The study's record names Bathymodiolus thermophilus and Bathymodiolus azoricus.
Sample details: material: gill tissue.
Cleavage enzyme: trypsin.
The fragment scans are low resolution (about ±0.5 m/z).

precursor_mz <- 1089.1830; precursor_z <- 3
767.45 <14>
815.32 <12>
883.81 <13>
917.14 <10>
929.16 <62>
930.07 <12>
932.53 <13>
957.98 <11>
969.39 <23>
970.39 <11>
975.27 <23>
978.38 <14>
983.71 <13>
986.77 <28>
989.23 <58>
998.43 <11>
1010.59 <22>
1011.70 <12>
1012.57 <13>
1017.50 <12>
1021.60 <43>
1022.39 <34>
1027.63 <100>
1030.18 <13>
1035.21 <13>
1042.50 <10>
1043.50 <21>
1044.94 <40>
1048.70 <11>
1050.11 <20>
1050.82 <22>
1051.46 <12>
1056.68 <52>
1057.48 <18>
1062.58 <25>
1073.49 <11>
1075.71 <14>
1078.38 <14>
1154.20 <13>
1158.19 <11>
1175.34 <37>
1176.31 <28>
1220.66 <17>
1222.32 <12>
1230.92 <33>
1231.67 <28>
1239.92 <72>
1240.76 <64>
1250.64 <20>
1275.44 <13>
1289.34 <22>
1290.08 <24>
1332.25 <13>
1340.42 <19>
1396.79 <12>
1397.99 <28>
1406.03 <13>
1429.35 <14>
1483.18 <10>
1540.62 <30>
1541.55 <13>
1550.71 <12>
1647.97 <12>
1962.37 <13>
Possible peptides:
1) VSNGDNTVEYTIDNDKFN[+0.9840]IDKDTGVVTYK, probability 0.40
2) VSNGDNTVEYTIDN[+0.9840]DKFNIDKDTGVVTYK, probability 0.25
3) VSN[+0.9840]GDNTVEYTIDNDKFNIDKDTGVVTYK, probability 0.20
4) VSNGDN[+0.9840]TVEYTIDNDKFNIDKDTGVVTYK, probability 0.05
What each peak is (top candidate):
767.45 <14> y7
815.32 <12> y14(2+)
883.81 <13> b16(2+)
917.14 <10> ?
929.16 <62> y16(2+)
930.07 <12> ?
932.53 <13> ?
957.98 <11> ?
969.39 <23> ?
970.39 <11> ?
975.27 <23> ?
978.38 <14> ?
983.71 <13> ?
986.77 <28> ?
989.23 <58> y26(3+)
998.43 <11> ?
1010.59 <22> y9
1011.70 <12> y9 iso1
1012.57 <13> ?
1017.50 <12> ?
1021.60 <43> ?
1022.39 <34> ?
1027.63 <100> y27(3+)
1030.18 <13> ?
1035.21 <13> ?
1042.50 <10> ?
1043.50 <21> y18(2+)
1044.94 <40> ?
1048.70 <11> ?
1050.11 <20> ?
1050.82 <22> ?
1051.46 <12> a10
1056.68 <52> ?
1057.48 <18> ?
1062.58 <25> ?
1073.49 <11> ?
1075.71 <14> ?
1078.38 <14> ?
1154.20 <13> ?
1158.19 <11> ?
1175.34 <37> y20(2+)
1176.31 <28> ?
1220.66 <17> y11-H2O
1222.32 <12> ?
1230.92 <33> ?
1231.67 <28> ?
1239.92 <72> y21(2+)
1240.76 <64> ?
1250.64 <20> ?
1275.44 <13> ?
1289.34 <22> ?
1290.08 <24> y22(2+)
1332.25 <13> ?
1340.42 <19> y23(2+)
1396.79 <12> ?
1397.99 <28> ?
1406.03 <13> ?
1429.35 <14> ?
1483.18 <10> y26(2+)
1540.62 <30> y27(2+)
1541.55 <13> ?
1550.71 <12> ?
1647.97 <12> ?
1962.37 <13> ?